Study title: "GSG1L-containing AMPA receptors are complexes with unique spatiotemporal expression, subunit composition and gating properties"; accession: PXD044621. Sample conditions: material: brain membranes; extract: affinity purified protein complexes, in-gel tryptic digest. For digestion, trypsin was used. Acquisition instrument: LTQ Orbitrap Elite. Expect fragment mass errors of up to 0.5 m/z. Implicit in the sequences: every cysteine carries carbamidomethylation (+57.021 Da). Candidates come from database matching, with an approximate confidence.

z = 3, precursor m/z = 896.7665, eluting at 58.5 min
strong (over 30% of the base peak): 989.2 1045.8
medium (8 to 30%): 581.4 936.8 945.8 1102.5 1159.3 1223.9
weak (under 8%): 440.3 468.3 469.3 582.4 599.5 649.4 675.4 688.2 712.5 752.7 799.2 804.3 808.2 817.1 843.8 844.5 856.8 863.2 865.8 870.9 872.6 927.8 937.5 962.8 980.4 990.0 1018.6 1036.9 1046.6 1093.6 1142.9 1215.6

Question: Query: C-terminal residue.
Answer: That is arginine (R).

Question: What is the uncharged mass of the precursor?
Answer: 2687.278 Da, obtained as 3 × (m/z − 1.00728).

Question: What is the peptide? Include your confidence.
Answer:
1. ELENLLSQEEEENLTLEEENKR (0.99)

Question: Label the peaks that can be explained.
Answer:
468.3: b4-H2O
581.4: b5-H2O
582.4: b5-H2O+i
675.4: y5
712.5: b6
752.7: y12²⁺
804.3: y6
817.1: y13²⁺
872.6: y14-H2O²⁺
936.8: y15-H2O²⁺ or y15-NH3²⁺
945.8: y15²⁺
989.2: y16²⁺
1018.6: y8
1045.8: y17²⁺
1102.5: y18²⁺
1159.3: y19²⁺
1223.9: y20²⁺

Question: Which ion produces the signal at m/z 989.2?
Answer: The signal at m/z 989.2 corresponds to y16²⁺, namely the last 16 residues (SQEEEENLTLEEENKR), charge 2+.

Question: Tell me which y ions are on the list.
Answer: y5, y6, y8, y12, y13, y15, y16, y17, y18, y19 and y20.